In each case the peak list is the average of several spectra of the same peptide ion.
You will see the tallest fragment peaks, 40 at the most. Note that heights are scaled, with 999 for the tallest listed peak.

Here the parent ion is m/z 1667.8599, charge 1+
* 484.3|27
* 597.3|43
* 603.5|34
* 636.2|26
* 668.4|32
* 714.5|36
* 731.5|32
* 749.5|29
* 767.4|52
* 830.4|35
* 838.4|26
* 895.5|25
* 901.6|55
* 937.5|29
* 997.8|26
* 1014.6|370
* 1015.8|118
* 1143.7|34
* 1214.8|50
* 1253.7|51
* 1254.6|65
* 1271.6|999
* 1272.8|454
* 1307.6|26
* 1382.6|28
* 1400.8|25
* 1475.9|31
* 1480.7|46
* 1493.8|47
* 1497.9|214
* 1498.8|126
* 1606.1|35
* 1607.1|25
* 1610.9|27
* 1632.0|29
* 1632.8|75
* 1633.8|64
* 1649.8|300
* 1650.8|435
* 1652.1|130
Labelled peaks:
- y9, 1014.6
- y10, 1143.7
- y12, 1271.6
- y13, 1400.8
- y14, 1497.9
- y15, 1610.9
- b8-H2O, 749.5
- b15-H2O, 1475.9
- p-H2O, 1649.8
- p-NH3, 1650.8
- y14 iso1, 1498.8
Ranking: {"GLPEGAEIAVQLEGER": "secure"}
PTMs: none
Chemical formula: C71H118N20O26
Calculated monoisotopic mass: 1666.8526 Da
Source protein: Beta sliding clamp (dnaN, P0A988)
Position in protein: 81-96
Protein's organism: Escherichia coli

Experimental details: This sample is of Escherichia coli origin. Peptide fragmentation: CID. Fragment tolerance: 0.5 m/z.